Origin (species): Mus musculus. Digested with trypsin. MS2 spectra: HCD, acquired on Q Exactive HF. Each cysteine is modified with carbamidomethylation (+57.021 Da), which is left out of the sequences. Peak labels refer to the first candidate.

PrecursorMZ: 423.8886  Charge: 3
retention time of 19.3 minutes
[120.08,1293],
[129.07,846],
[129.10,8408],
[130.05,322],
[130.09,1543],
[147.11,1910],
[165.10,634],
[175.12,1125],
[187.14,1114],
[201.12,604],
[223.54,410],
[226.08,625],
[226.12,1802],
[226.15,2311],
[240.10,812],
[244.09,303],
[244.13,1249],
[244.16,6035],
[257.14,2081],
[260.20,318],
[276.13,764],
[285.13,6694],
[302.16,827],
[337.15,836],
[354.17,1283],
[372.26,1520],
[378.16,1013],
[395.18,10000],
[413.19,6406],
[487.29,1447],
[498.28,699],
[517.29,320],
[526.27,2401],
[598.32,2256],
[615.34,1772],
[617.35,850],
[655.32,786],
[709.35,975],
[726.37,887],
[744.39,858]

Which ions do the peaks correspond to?
120.08: imm. F | 129.10: y(1)-H2O | 130.09: y(1)-NH3 | 147.11: y(1) | 226.15: y(2)-H2O | 244.09: int QD | 244.13: int DK | 244.16: y(2) | 257.14: a(2) | 276.13: int FQ | 285.13: b(2) | 372.26: y(3) | 395.18: b(3)-H2O | 413.19: b(3) | 487.29: y(4) | 498.28: a(4) | 526.27: b(4) | 598.32: y(5)-NH3 | 615.34: y(5) | 655.32: b(5) | 726.37: y(6)-H2O | 744.39: y(6)

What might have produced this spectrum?
1. HFQLEQDKPK: 0.99

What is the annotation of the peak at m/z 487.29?
The ion at m/z 487.29 is y(4), corresponding to the last 4 residues (DKPK), charge 1+.

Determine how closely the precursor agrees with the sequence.
The calculated m/z comes out at 423.8911, for an error of -5.8 ppm.

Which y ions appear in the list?
y1, y2, y3, y4, y5 and y6.